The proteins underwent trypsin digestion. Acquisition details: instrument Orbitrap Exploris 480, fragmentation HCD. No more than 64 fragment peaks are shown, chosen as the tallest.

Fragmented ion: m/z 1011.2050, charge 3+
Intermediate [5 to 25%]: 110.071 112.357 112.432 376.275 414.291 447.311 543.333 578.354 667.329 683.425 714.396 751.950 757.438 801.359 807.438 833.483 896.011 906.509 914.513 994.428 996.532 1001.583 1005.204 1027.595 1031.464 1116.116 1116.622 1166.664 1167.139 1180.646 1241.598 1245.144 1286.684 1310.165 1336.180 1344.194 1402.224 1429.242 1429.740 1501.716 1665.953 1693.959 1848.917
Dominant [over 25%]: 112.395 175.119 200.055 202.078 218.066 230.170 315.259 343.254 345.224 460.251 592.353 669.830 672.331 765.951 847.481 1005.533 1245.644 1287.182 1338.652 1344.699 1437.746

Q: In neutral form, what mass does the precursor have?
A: The value is 3030.593 Da, the product of (m/z − 1.00728) and 3.

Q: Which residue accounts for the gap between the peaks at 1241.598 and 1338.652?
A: A gap of 97.054 fits proline (P), residue mass 97.053.

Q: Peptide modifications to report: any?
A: Yes. Modification entry: a TMT 6/10/11-plex tag on the N-terminus.

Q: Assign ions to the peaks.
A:
| m/z | ion |
|---|---|
| 345.224 | y3 |
| 460.251 | y4 |
| 1338.652 | y12 |
| 230.170 | tag ion |
| 175.119 | y1 |
| 672.331 | y6 |
| 847.481 | b13^2+ |
| 669.830 | y12^2+ |
| 765.951 | b12^2+ |
| 343.254 | b1 |
| 1005.533 | parent-17^3+ |
| 1344.699 | b22^2+ isotope |
| 1245.644 | y22^2+ isotope |
| 1287.182 | b21^2+ isotope |
| 315.259 | a1 |
| 592.353 | b9^2+ |
| 1180.646 | b19^2+ |
| 543.333 | b3 |
| 1116.622 | b18^2+ isotope |
| 1693.959 | b13 |
| 1429.740 | b24^2+ isotope |
| 414.291 | b2 |
| 1245.144 | y22^2+ |
| 110.071 | H immonium |
| 1166.664 | b9-17 |
| 1344.194 | b22^2+ |
| 1241.598 | y11 |
| 1286.684 | b21^2+ |
| 1116.116 | b18^2+ |
| 757.438 | b12-17^2+ |
| 1501.716 | y13 |
| 896.011 | b14^2+ |
| 914.513 | b7 |
| 1665.953 | a13 |
| 1031.464 | y9 |
| 1005.204 | parent-18^3+ |
| 667.329 | int(PPITEE) |
| 1429.242 | b24^2+ |
| 1027.595 | b8 |
| 1848.917 | y16 |
| 1336.180 | y24-18^2+ |
| 714.396 | b5 |

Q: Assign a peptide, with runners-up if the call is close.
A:
* [TMT6plex]-IAEGNSILRPIHYPPITEEPDDAVR | 99%

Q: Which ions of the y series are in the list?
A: y1, y3, y4, y6, y9, y11, y12, y13, y16 and y22.

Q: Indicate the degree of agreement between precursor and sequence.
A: Calculation gives m/z 1011.2065, hence an error of -1.5 ppm.

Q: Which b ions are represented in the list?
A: b1, b2, b3, b5, b7, b8, b9, b12, b13, b14, b18, b19, b21, b22 and b24.